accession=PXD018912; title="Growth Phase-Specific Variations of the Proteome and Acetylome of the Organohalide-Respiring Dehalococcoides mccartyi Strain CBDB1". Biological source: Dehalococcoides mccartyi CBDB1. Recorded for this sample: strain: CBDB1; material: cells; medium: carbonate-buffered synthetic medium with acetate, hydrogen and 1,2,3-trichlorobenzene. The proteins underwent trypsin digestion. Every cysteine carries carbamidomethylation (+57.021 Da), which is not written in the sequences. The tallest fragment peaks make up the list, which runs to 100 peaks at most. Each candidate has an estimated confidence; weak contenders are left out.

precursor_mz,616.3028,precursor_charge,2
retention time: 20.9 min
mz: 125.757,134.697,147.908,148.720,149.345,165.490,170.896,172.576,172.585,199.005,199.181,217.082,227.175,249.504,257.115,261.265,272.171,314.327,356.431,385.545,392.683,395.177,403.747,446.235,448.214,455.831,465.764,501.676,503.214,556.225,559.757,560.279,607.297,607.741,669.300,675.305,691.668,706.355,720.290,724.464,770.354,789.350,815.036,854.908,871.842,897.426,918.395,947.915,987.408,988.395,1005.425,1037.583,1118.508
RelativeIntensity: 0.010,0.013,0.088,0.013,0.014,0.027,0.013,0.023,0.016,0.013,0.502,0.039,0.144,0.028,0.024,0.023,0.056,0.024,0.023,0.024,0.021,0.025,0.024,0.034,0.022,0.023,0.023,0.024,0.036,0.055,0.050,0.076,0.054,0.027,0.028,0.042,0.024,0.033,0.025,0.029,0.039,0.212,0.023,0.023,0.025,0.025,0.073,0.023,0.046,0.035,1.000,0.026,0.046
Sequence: LISENDNSSPR
Est. probability: 0.90
Alternatives: none found
Modifications: none
Formula: C49H82N16O21
Explained intensity: 73%
Species: Dehalococcoides mccartyi
Order taken from the database: P10-R11
Marked peaks:
y9: 1005.43
a2: 199.18
y7: 789.35
b2: 227.18
y5: 560.28
y8: 918.40
y2: 272.17
prec-H2O²⁺: 607.30
y10²⁺: 559.76
y10: 1118.51
y9-H2O: 987.41
y6: 675.31
internal SE: 217.08
y9²⁺: 503.21
y9-NH3: 988.40
y4: 446.24
y7²⁺: 395.18